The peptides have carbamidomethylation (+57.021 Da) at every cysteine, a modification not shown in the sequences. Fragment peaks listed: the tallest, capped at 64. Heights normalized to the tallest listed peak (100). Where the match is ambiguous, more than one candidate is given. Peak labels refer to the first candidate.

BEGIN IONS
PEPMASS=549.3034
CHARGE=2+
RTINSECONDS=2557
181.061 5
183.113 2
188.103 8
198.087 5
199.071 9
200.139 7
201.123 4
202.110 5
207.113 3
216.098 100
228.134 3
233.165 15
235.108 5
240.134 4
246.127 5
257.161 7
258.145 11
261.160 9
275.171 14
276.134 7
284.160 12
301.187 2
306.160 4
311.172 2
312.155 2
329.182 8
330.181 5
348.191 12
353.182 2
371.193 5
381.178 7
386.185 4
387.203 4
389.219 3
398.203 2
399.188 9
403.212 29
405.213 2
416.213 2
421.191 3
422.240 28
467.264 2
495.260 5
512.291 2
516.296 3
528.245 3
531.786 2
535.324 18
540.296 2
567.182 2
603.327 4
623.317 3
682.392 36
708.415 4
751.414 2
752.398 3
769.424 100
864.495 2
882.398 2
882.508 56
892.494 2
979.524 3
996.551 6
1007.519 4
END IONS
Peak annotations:
275.171: y2 +QK
422.240: y3 +F
535.324: y4 +L
682.392: y5 +F
769.424: y6 +S
882.508: y7 +I
996.551: y8 +N
216.098: b2 +TN
329.182: b3 +I
416.213: b4 +S
257.161: y2-18
258.145: y2-17
405.213: y3-17
751.414: y6-18
752.398: y6-17
864.495: y7-18
979.524: y8-17
198.087: b2-18
199.071: b2-17
311.172: b3-18
312.155: b3-17
398.203: b4-18
399.188: b4-17
188.103: a2
301.187: a3
540.296: precursor-18^2
183.113: int IS-18
200.139: int NI-28
201.123: int IS
207.113: int SF-28
228.134: int NI
233.165: int FL-28
235.108: int SF
261.160: int FL
276.134: int FQ
330.181: int ISF-18
348.191: int ISF
389.219: int LFQ
495.260: int SFLF
Possible peptides:
  TNISFLFQK - confident
PTMs: none; Calculated mass: 1096.5917 Da; Intensity explained: 81%; Organism: Chaetomium thermophilum; Neutral mass: 1096.592 Da; Order not fixed by the main ion series: Q8-K9

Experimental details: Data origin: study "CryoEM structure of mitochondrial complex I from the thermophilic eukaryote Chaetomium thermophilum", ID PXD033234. The origin of the sample is Thermochaetoides thermophila. Conditions of this sample: material: purified mitochondrial complex I. Digest: trypsin. The measurements used Orbitrap Fusion Lumos as the mass spectrometer and HCD for fragmentation.